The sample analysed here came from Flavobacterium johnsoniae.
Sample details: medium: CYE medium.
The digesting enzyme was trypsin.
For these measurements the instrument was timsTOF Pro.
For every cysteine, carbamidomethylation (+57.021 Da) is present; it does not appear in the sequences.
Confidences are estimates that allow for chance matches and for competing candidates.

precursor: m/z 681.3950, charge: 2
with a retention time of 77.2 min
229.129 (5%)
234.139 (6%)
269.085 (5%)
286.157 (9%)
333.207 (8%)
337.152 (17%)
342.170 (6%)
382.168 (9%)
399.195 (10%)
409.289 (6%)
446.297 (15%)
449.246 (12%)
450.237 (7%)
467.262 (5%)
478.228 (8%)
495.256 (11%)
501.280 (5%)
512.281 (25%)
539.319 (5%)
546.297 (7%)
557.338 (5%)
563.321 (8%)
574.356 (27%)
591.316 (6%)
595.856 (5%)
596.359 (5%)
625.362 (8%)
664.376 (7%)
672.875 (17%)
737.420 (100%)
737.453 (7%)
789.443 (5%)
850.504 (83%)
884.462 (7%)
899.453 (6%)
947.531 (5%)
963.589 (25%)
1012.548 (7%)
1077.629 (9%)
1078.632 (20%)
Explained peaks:
333.207: y3
446.297: y4
574.356: y5
737.420: y6
850.504: y7
963.589: y8
1077.629: y9
539.319: y9++
595.856: y10++
399.195: b4
512.281: b5
625.362: b6
557.338: y5-NH3
382.168: b4-NH3
495.256: b5-NH3
899.453: b8-NH3
1012.548: b9-NH3
672.875: parent-NH3++
596.359: y10++ isotope
Rank 1: GNLNLLYQLVSK (99%)
Mods: none
Calculated mass: 1360.7715 Da
Mass error: +2.9 ppm
Protein's organism: Flavobacterium johnsoniae
Measured neutral mass: 1360.775 Da